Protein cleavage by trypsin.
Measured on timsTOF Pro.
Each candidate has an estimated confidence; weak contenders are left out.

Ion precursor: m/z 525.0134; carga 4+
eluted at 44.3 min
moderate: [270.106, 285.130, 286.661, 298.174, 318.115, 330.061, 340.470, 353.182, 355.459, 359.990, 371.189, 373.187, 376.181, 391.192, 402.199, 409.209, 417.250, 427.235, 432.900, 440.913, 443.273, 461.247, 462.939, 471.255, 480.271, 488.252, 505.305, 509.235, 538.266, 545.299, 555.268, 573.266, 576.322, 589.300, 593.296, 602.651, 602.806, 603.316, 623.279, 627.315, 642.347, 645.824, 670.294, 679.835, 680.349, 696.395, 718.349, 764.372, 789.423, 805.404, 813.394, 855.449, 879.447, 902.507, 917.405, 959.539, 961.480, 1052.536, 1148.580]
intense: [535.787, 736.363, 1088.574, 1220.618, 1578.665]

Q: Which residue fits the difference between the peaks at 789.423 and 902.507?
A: The gap equals 113.084 and corresponds to leucine or isoleucine (L/I), which has a residue mass of 113.084.

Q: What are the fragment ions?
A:
505.305 y4
642.347 y5
789.423 y6
902.507 y7
959.539 y8
480.271 y8^2
1088.574 y9
645.824 y11^2
805.404 y14^2
602.651 y16^3
488.252 b4
589.300 b5
736.363 b6
471.255 y8-18^2
535.787 y9-18^2
718.349 b6-18
298.174 int. PVT

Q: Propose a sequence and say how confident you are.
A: YQPVTFAAMEGIFHTEKK
ID confidence: firm

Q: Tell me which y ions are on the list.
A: y4, y5, y6, y7, y8, y9, y11, y14 and y16.

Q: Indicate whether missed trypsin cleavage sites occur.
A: n = 1; after K17.